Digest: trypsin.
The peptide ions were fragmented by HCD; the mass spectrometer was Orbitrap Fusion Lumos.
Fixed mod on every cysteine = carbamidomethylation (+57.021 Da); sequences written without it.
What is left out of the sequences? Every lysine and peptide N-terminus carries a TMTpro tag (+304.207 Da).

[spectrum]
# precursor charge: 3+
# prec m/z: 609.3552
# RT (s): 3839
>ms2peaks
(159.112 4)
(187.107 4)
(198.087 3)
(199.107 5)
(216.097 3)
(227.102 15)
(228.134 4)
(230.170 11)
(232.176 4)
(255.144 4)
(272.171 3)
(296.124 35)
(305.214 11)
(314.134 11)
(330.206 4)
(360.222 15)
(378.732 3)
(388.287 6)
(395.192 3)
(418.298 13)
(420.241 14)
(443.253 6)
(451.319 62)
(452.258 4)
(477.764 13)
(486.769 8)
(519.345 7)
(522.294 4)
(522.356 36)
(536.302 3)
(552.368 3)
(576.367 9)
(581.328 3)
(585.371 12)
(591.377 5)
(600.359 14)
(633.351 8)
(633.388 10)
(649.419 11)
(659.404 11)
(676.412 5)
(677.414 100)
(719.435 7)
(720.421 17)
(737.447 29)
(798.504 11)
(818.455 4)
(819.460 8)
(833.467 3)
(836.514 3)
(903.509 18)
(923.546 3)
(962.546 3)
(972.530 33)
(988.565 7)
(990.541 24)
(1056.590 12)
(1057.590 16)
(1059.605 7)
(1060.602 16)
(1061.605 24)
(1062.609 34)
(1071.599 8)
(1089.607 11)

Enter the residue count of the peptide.
Its length is 12 residues.

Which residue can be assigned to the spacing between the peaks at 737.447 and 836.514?
Peak-to-peak difference 99.067; matches valine (V), residue mass 99.068.

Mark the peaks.
b4: 677.414
y1: 451.319
y2: 522.356
int(PES-H2O): 296.124
b7-H2O: 972.530
y4: 737.447
b7: 990.541
b6: 903.509
y4-NH3: 720.421
y4-H2O²⁺: 360.222
int(PE): 227.102
b1: 418.298
int(PES): 314.134
tag ion: 305.214
b4-H2O: 659.404
a4: 649.419
b8: 1089.607
b3: 576.367
b8-H2O: 1071.599
y4-H2O: 719.435
b2: 519.345
int(TP): 199.107
y3-H2O: 591.377
int(SV-CO): 159.112
int(SV): 187.107
int(VQ): 228.134
int(QS-H2O): 198.087
y6: 923.546
y5: 836.514
a7: 962.546
int(QS): 216.097

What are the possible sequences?
LTGTPESVQSAK (99%)

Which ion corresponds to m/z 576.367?
The ion at m/z 576.367 is b3, corresponding to the first 3 residues (LTG), charge 1+.

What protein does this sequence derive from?
Far upstream element-binding protein 1 (FUBP1, Q96AE4), residues 150 to 161.

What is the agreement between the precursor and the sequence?
Error -0.2 ppm vs. calculated m/z 609.3554.